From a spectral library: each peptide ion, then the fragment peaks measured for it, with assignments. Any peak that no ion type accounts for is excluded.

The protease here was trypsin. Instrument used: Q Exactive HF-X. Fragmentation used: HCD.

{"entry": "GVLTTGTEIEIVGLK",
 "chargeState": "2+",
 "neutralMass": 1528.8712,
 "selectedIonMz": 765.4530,
 "mz_array": [129.1039, 130.0883, 147.1147, 157.0993, 270.1846, 317.2219, 371.2346, 416.2920, 454.2707, 658.4210, 771.5082, 900.5485, 1001.6014, 1058.6216, 1159.6709, 1260.7203],
 "intensity_array": [940, 247, 901, 508, 568, 339, 324, 300, 237, 279, 278, 222, 310, 999, 768, 613],
 "ann": ["a(2)", "y(1)-NH3", "y(1)", "b(2)", "b(3)", "y(3)", "b(4)", "y(4)", "b(5)-H2O", "y(6)", "y(7)", "y(8)", "y(9)", "y(10)", "y(11)", "y(12)"]}
Estimated confidence: 0.99